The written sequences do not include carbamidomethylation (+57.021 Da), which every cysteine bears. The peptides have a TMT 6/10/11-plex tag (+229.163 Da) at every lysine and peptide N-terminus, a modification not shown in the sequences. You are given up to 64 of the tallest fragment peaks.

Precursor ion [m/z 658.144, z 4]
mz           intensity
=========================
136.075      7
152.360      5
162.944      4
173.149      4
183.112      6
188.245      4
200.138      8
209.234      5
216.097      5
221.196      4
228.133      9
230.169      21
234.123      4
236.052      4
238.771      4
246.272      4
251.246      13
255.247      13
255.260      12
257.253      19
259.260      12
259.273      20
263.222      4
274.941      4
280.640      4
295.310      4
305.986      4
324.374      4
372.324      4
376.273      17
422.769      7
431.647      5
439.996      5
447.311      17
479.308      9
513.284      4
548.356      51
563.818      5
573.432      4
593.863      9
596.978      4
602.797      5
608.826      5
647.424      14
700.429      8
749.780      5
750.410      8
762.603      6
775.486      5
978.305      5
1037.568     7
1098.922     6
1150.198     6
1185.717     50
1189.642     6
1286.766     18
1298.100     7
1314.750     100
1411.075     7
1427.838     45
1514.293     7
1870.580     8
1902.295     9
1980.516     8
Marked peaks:
y1 +K 376.273
y2 +A 447.311
y3 +T 548.356
y4 +V 647.424
y5 +Q 775.486
b4^2 422.769
b5^2 +I 479.308
b7 +LD 1185.717
b8 +E 1314.750
b9 +I 1427.838
a8 1286.766
int IN-CO 200.138
int SQ 216.097
int IN 228.133
whole tag 230.169
Match: AKGEILDEIINLSQVTAK
Assignment confidence: 99%
Elemental formula: C109[13C]12H208N25[15N]3O35
Matched intensity: 54%
Backbone bonds with an ion: 10 of 17
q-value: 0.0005
Precursor neutral mass: 2628.547 Da
Order not fixed by the main ion series: A1-E4, L6-D7, I10-S13

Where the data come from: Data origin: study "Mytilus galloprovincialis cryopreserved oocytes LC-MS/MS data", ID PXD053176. The analysed material came from Mytilus galloprovincialis. Experimental condition: material: oocytes; multiplexed conditions: seawater control, DMSO 1.5 M, ethylene glycol 1.5 M, each cryoprotectant with flash freezing or monitored slow freezing; fraction: 7. Proteins were subjected to digestion with trypsin. Instrument used: LTQ Orbitrap Elite.